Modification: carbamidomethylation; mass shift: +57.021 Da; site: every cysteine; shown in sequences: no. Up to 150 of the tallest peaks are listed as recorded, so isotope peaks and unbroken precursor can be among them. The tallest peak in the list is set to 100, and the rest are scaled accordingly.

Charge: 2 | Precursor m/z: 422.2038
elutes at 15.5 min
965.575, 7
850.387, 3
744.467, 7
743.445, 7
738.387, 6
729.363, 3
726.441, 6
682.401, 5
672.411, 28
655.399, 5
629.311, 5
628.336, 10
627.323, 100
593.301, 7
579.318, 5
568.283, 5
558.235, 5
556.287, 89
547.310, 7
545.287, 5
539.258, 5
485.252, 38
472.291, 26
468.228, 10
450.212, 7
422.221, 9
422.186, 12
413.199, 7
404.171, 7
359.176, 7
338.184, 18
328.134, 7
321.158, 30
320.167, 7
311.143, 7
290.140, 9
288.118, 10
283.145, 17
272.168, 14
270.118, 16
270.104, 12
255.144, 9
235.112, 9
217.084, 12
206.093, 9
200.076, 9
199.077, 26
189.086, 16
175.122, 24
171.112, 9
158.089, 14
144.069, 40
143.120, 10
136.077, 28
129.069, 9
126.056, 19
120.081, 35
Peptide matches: {"DTAAFYR": "99%"}
Mods: none | Theoretical neutral mass: 842.3923 Da | Matched intensity: 50% | Backbone bonds with an ion: 5 of 6 | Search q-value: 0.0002 | Order taken from the database: D1-T2
Fragment annotation:
imm F 120.081
imm Y 136.077
y1+ 175.122
a2+ 189.086
b2+ 217.084
b3-H2O+ 270.104
b3+ 288.118
y2-NH3+ 321.158
y2+ 338.184
precursor-H2O++ 413.199
y3-NH3+ 468.228
y3+ 485.252
y4-NH3+ 539.258
y4+ 556.287
y5+ 627.323

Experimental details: Conditions of this sample: organism: Mycobacterium bovis BCG; medium: Sauton medium; extract: SDS-PAGE gel band, in-gel trypsin digest. Proteins were cut into peptides with trypsin. The instrument used was TripleTOF 5600.